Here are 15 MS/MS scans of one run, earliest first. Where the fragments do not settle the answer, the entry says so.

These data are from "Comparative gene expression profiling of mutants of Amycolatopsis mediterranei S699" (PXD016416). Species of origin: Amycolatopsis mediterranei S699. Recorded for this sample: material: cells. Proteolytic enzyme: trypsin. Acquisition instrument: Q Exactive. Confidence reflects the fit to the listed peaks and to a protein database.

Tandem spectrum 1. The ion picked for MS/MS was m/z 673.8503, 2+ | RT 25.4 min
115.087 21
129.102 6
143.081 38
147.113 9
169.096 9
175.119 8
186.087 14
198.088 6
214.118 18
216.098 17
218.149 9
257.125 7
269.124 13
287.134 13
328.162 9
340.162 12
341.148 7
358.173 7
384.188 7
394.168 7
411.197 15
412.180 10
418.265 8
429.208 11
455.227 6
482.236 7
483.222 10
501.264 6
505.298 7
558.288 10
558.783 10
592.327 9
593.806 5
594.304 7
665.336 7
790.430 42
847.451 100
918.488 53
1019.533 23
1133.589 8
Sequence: AAANTAGPTSSSLAK (confidence 99%)
Taxon: Amycolatopsis mediterranei
Peak labels: 847.451 y9+; 918.488 y10+; 790.430 y8+; 143.081 b2+; 1019.533 y11+; 115.087 a2+; 214.118 b3+; 216.098 internal NT; 411.197 b5-H2O+; 186.087 internal AN; 287.134 internal ANT; 269.124 internal ANT-H2O; 429.208 b5+; 412.180 b5-NH3+; 483.222 b6-NH3+; 558.288 y12-H2O++; 558.783 y12-NH3++; 592.327 y6+; 147.113 y1+; 218.149 y2+; 328.162 b4+; 418.265 y4+; 1133.589 y12+; 505.298 y5+; 665.336 prec-NH3++; 358.173 internal AANT; 594.304 y13-NH3++; 257.125 internal AAN; 482.236 b6-H2O+; 501.264 y11-H2O++; 129.102 y1-H2O+; 198.088 internal NT-H2O; 593.806 y13-H2O++

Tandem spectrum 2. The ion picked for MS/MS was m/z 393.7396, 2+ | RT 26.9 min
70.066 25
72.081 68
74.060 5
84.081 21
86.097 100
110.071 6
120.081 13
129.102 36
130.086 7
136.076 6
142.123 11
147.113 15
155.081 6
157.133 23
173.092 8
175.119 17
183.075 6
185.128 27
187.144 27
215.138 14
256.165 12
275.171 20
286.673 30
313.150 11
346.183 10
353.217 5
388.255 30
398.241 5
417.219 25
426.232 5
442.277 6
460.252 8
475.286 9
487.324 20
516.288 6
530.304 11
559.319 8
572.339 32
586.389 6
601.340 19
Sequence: LAALAGGGR via the M+1 peak (confidence 85%)
Taxon: Amycolatopsis mediterranei
Peak labels: 86.097 imm(L/I); 185.128 b2+; 417.219 y5+; 157.133 a2+; 601.340 y7+; 175.119 y1+; 256.165 b3+; 530.304 y6+; 346.183 y4+

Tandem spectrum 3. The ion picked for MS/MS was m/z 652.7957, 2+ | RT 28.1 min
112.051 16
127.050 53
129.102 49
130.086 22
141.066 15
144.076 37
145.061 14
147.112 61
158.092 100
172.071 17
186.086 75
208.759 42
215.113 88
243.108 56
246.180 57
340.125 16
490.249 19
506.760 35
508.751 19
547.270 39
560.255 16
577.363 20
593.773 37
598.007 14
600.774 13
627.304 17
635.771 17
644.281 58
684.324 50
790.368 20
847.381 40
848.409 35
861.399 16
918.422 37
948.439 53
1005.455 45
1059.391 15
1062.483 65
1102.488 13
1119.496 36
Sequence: NANSAYH[+57.0215]DEVK (confidence 25%) / NANSAYHD[+57.0215]EVK (confidence 20%) / NANSAYHDE[+57.0215]VK (confidence 20%)
Localization is not certain.
Peak labels for the leading candidate: 158.092 a2+; 186.086 b2+; 147.112 y1+; 644.281 prec-NH3++; 246.180 y2+; 684.324 y5+; 129.102 y1-H2O+; 1005.455 y8+; 847.381 y6+; 918.422 y7+; 1119.496 y9+; 130.086 y1-NH3+; 490.249 y4+; 560.255 y9++; 1059.391 b9+; 1102.488 y9-NH3+

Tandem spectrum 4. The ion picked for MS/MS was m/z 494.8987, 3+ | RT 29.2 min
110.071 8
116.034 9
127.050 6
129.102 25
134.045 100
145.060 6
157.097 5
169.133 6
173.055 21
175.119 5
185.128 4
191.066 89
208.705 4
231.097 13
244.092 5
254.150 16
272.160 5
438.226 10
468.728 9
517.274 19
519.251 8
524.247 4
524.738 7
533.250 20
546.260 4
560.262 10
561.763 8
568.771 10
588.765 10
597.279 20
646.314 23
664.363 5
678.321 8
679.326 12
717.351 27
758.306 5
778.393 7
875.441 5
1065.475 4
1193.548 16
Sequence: VKVHDENNEAGVGD (confidence 90%)
Taxon: Amycolatopsis mediterranei
Peak labels: 134.045 y1+; 191.066 y2+; 129.102 internal GV-CO; 173.055 y2-H2O+; 533.250 b9++; 597.279 b11++; 1193.548 b11+; 560.262 b10-NH3++; 568.771 b10++; 588.765 b11-NH3++; 468.728 b8++; 116.034 y1-H2O+; 110.071 imm(H); 524.738 b9-NH3++; 244.092 internal EN; 157.097 internal GV; 524.247 b9-H2O++

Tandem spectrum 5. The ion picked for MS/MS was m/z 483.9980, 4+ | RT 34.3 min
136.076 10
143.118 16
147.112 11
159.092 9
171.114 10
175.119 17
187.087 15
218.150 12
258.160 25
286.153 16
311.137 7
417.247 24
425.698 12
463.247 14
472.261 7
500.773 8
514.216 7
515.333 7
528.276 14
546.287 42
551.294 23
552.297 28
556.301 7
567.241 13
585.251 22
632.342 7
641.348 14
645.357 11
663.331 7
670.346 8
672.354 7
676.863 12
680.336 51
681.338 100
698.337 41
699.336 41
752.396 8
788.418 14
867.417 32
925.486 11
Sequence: unassigned

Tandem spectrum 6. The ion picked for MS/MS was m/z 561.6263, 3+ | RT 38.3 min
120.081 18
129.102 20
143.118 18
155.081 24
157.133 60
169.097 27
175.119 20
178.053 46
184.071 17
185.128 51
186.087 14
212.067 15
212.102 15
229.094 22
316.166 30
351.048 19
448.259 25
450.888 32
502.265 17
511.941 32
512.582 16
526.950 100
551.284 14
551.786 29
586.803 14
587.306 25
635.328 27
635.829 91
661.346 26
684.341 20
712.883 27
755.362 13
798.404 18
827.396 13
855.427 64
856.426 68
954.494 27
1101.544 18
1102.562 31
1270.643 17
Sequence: LANNPAFVGHVC[+57.0215]GLGR via the M+1 peak (confidence 99%)
Taxon: Amycolatopsis mediterranei
Peak labels: 635.829 y12++ isotope; 856.426 y8+ isotope; 855.427 y8+; 157.133 a2+; 185.128 b2+; 316.166 internal PAF; 551.786 y10++ isotope; 954.494 y9+; 635.328 y12++; 661.346 y6+; 587.306 y11++ isotope; 175.119 y1+; 120.081 imm(F); 798.404 y7+; 551.284 y10++; 586.803 y11++

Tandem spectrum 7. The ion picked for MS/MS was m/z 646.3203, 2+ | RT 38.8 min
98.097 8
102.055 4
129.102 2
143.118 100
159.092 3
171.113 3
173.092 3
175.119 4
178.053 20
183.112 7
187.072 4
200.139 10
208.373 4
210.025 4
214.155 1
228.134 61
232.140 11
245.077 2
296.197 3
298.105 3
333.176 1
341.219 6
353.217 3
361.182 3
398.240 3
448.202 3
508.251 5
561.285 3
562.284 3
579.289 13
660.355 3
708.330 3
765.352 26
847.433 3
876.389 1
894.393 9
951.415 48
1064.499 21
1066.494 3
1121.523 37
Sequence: [+57.0215]-IGLGEGEAFEGR (confidence 85%)
Taxon: Amycolatopsis mediterranei
Peak labels: 143.118 a1+; 228.134 b2+; 951.415 y9+; 1121.523 y11+; 765.352 y7+; 1064.499 y10+; 579.289 y5+; 232.140 y2+; 200.139 a2+; 894.393 y8+; 341.219 b3+; 508.251 y4+; 175.119 y1+; 187.072 internal GE; 102.055 imm(E); 361.182 y3+; 171.113 b1+; 398.240 b4+; 708.330 y6+; 876.389 y8-H2O+

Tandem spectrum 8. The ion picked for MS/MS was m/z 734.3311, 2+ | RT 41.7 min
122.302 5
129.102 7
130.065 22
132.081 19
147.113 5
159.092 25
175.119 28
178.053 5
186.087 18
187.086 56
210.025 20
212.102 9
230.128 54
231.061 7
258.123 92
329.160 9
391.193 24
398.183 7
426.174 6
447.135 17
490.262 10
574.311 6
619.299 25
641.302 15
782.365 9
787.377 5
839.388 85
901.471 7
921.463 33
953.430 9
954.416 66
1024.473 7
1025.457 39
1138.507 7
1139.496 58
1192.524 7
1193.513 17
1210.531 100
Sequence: AWANAN[+0.9840]GYEVSER (confidence 99%)
Peak labels: 1210.531 y11+; 258.123 b2+; 839.388 y7+; 954.416 y8+; 1139.496 y10+; 230.128 a2+; 1025.457 y9+; 175.119 y1+; 619.299 y5+; 159.092 imm(W); 391.193 y3+; 186.087 internal AN; 1193.513 y11-NH3+; 490.262 y4+; 782.365 y6+; 329.160 b3+; 1192.524 y11-H2O+; 426.174 b4-NH3+

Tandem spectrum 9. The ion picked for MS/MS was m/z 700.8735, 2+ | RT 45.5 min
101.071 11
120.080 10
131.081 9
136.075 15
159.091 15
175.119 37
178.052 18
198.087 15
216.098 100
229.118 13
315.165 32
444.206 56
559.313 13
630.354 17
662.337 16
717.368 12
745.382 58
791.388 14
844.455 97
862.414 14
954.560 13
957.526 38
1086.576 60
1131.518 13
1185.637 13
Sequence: [+57.0215]-TGVEIVDAALAER (confidence 70%)
Peak labels: 216.098 b2+; 844.455 y8+; 1086.576 y10+; 745.382 y7+; 444.206 b4+; 957.526 y9+; 175.119 y1+; 315.165 b3+; 630.354 y6+; 198.087 b2-H2O+; 1185.637 y11+; 229.118 internal VE; 559.313 y5+; 131.081 a1+

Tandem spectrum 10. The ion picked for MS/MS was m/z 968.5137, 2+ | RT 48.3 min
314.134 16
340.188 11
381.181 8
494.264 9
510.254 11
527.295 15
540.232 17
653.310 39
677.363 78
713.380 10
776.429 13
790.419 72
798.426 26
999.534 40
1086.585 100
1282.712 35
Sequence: LPEPTDPVPNVVPFSGAAK via the M+1 peak (confidence 90%)
Taxon: Amycolatopsis mediterranei
Peak labels: 1086.585 y11+; 677.363 y7+; 653.310 b6+; 1282.712 y13+; 798.426 y16++; 540.232 internal PEPTD; 314.134 internal PTD; 776.429 y8+; 340.188 b3+; 510.254 internal PTDPV

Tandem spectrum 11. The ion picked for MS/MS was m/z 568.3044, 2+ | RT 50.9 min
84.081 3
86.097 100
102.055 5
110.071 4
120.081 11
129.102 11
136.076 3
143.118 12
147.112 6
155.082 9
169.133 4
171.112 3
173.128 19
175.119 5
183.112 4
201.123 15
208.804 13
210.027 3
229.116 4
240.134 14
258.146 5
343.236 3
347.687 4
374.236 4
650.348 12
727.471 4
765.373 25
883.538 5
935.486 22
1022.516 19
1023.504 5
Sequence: LSGIDFENIK (confidence 99%)
Taxon: Amycolatopsis mediterranei
Peak labels: 86.097 imm(L/I); 765.373 y6+; 935.486 y8+; 173.128 a2+; 1022.516 y9+; 201.123 b2+; 240.134 b3-H2O+; 650.348 y5+; 143.118 internal GI-CO; 120.081 imm(F); 129.102 y1-H2O+; 147.112 y1+; 258.146 b3+; 102.055 imm(E); 183.112 b2-H2O+; 374.236 y3+; 229.116 internal ID; 171.112 internal GI; 84.081 imm(K-NH3)

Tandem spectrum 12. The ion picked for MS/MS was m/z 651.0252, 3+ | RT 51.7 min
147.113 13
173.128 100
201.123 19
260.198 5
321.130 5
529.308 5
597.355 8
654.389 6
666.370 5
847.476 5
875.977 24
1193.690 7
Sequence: SLGSDNAINIVH[+57.0215]ATVAALK (confidence 30%)
Peak labels: 173.128 a2+; 875.977 y17++; 201.123 b2+; 147.113 y1+; 597.355 y11++; 1193.690 y11+; 847.476 y16++; 260.198 y2+

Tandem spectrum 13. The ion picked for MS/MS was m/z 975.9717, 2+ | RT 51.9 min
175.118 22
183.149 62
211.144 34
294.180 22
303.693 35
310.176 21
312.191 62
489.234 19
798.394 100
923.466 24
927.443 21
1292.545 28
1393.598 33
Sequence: PLTFVTDYSEPYLDYK (confidence 90%)
Taxon: Amycolatopsis mediterranei
Peak labels: 798.394 y6+; 183.149 a2+; 312.191 b3+; 211.144 b2+; 1393.598 y11+; 1292.545 y10+; 294.180 b3-H2O+; 310.176 y2+; 927.443 y7+; 489.234 internal PYLD

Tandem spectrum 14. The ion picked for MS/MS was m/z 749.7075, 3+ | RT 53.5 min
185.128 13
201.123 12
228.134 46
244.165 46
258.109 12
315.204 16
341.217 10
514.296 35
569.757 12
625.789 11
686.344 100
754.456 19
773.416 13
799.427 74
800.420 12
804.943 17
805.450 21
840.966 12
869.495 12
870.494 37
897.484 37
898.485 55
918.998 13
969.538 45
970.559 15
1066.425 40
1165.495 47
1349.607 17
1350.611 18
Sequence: AGEDETVEVGGVLAVIGDAGAAPK + a sodium ion in place of a proton (+21.982 Da) (site open) (confidence 40%)
Peak labels: 686.344 y8+; 799.427 y9+; 898.485 y10+; 1165.495 b12+; 244.165 y2+; 969.538 y11+; 1066.425 b11+; 514.296 y6+; 1350.611 b14+ isotope; 1349.607 b14+; 315.204 y3+; 773.416 y17++; 185.128 internal LA; 258.109 b3+; 201.123 internal TV; 341.217 internal GVLA

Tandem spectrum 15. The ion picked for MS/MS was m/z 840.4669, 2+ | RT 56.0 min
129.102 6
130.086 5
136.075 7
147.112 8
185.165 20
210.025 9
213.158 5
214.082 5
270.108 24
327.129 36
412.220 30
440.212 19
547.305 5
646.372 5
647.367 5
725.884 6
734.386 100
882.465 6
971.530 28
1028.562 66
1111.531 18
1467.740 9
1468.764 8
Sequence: VIPGDGIGPEVVSEALK (confidence 90%)
Taxon: Amycolatopsis mediterranei
Peak labels: 734.386 y15++; 1028.562 y10+; 327.129 internal PGDG; 971.530 y9+; 270.108 internal PGD; 185.165 a2+; 440.212 internal PGDGI; 1467.740 y15+; 147.112 y1+; 129.102 y1-H2O+; 725.884 y15-NH3++; 646.372 y6+; 547.305 y5+; 213.158 b2+; 130.086 y1-NH3+